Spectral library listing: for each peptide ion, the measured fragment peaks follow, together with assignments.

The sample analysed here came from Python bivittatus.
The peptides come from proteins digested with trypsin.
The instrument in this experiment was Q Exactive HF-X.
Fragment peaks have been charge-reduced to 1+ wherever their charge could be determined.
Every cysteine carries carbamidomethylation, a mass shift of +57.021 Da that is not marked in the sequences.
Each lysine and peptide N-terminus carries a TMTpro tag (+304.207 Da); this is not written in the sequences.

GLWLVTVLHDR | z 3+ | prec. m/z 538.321
110.0716 = 9 immonium H
112.0869 = 1 immonium R-NH3
120.0807 = 1
136.0754 = 1
158.0924 = 2 y1-NH3
159.0916 = 30 immonium W
173.1284 = 11 int VT-CO
175.1189 = 29 y1
183.1128 = 3 int VT-H2O
185.1648 = 5 int LV-CO
187.0865 = 7
197.1284 = 2
201.1232 = 6 int VT
213.1595 = 1 int LV
214.1058 = 4 y3++
223.1549 = 2 int LH-CO
230.1702 = 2
234.1232 = 1
251.1500 = 4 int LH
253.0927 = 4 int HD
270.1193 = 1
270.6476 = 3 y4++
273.1188 = 1 y2-NH3
282.1807 = 2
290.1457 = 6 y2
296.1966 = 2 int LVT-H2O
305.2140 = 2 intact tag
314.2070 = 1 int LVT
349.1613 = 1
350.2183 = 1 int VLH
362.2354 = 12 b1
366.1729 = 4
397.2436 = 1
410.1778 = 7 y3-NH3
423.2708 = 1
427.2045 = 17 y3
447.3247 = 9 a2
451.2659 = 1 int TVLH
451.3198 = 3
474.3149 = 1
475.3195 = 56 b2
478.7986 = 1
480.2559 = 1
487.8027 = 2
523.2615 = 3 y4-NH3
532.3425 = 3
540.2887 = 33 y4
543.3417 = 2
544.3403 = 3
550.3879 = 3
566.2927 = 1
617.4025 = 3
622.3289 = 1 y5-NH3
633.4037 = 21 a3
639.3566 = 26 y5
645.4254 = 8
660.3971 = 2
661.3986 = 100 b3
696.3779 = 4
722.3920 = 1 y6-H2O
723.3773 = 4 y6-NH3
740.4042 = 75 y6
746.4877 = 7 a4
774.4826 = 54 b4
821.4628 = 3 y7-H2O
822.4493 = 3 y7-NH3
839.4725 = 40 y7
873.5505 = 6 b5
952.5560 = 9 y8
956.5885 = 5 b6-H2O
974.5991 = 2 b6
ID confidence: firm

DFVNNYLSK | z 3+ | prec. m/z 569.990
110.0717 = 3
119.0494 = 7
120.0810 = 6 immonium F
136.0757 = 94 immonium Y
167.0452 = 1
173.1287 = 1 int LS-CO
184.0718 = 4
195.0401 = 2
201.0983 = 2 int NN-CO
201.1234 = 1 int LS
212.0667 = 7
214.1186 = 2 int VN
216.0657 = 1
229.0932 = 11 int NN
230.1703 = 8
232.1770 = 2
233.0924 = 2
233.1802 = 3
249.1599 = 3
250.1187 = 6 int NY-CO
278.1134 = 2 int NY
305.2144 = 7 intact tag
311.1348 = 2
313.0820 = 2
323.2249 = 2
330.1086 = 4
347.1351 = 4
375.1299 = 1
388.2879 = 3
392.1566 = 2 int NNY
420.2415 = 27 b1
429.1772 = 1
451.3202 = 28 y1
520.3420 = 2 y2-H2O
537.3492 = 3
538.3524 = 100 y2
539.3157 = 7 a2
548.3373 = 2
566.3060 = 2
567.3102 = 73 b2
620.3727 = 3
633.4257 = 3 y3-H2O
638.3834 = 9 a3
648.3688 = 2 b3-H2O
651.4364 = 44 y3
666.3785 = 54 b3
683.4056 = 3
752.4267 = 4 a4
779.4365 = 6
780.4217 = 50 b4
814.4994 = 4 y4
849.4424 = 3
866.4697 = 9 a5
877.4379 = 17 b5-NH3
894.4645 = 62 b5
995.4797 = 3
1012.5089 = 4
1029.5337 = 3 a6
1040.5010 = 4 b6-NH3
1057.5277 = 13 b6
ID confidence: firm

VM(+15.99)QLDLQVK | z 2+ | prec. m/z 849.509
110.0717 = 2
136.0756 = 2
138.0549 = 2
159.0916 = 2
173.1497 = 1
175.1189 = 2
179.1698 = 2
230.1702 = 18
232.1768 = 5
233.1802 = 11
276.1014 = 2
276.2166 = 4
305.2143 = 17 intact tag
323.2250 = 2
357.1772 = 2 int QLD
376.2879 = 30 a1
388.2880 = 5
404.2829 = 36 b1
407.7119 = 1
418.2994 = 1
420.2411 = 1
433.2732 = 2
450.3175 = 2
451.3199 = 47 y1
475.3195 = 1
481.2291 = 1
487.3200 = 7 b2-CH4SO
491.2781 = 1
504.2124 = 1 int M(+15.99)QLD
504.3467 = 1
550.3884 = 19 y2
551.3184 = 5 b2
552.3676 = 1
564.4039 = 2
587.3845 = 2
615.3788 = 7 b3-CH4SO
623.4039 = 1
649.4577 = 1
651.3804 = 2 a3
660.4354 = 1 y3-H2O
661.4208 = 4 y3-NH3
678.4468 = 13 y3
679.3772 = 5 b3
700.4700 = 2
728.4628 = 6 b4-CH4SO
736.3430 = 2
764.4682 = 2 a4
780.4220 = 2
791.5310 = 25 y4
792.4597 = 5 b4
843.4897 = 23 b5-CH4SO
906.5578 = 14 y5
907.4862 = 15 b5
956.5743 = 9 b6-CH4SO
960.5678 = 2
973.6031 = 2
992.5756 = 1 a6
1019.6415 = 7 y6
1020.5688 = 6 b6
1022.5580 = 2
1037.5977 = 1
1048.5118 = 1
1056.6334 = 1
1070.5985 = 2
1073.6454 = 2
1084.6322 = 14 b7-CH4SO
1130.6753 = 4 y7-NH3
1145.6757 = 2
1147.7010 = 3 y7
1148.6285 = 9 b7
1183.7017 = 11 b8-CH4SO
1201.7032 = 2
1230.7386 = 14 y8-CH4SO
1241.6989 = 1
1247.7054 = 4 b8
1294.7302 = 3 y8
1329.8044 = 3
1387.8121 = 1
1393.8094 = 1
1401.8420 = 4
1404.8445 = 3
1456.8534 = 7
1459.8730 = 2
1460.8627 = 4
1473.8772 = 46
1476.8883 = 40
1501.8646 = 1
1520.8448 = 1
1521.8472 = 3
1537.8776 = 21
1540.8892 = 10
1543.8748 = 3
1548.9603 = 6
1563.9381 = 1
1591.9685 = 1
1616.9912 = 7
1634.0131 = 100
1679.9921 = 3
1682.9890 = 4
1698.0116 = 36 parent
ID confidence: firm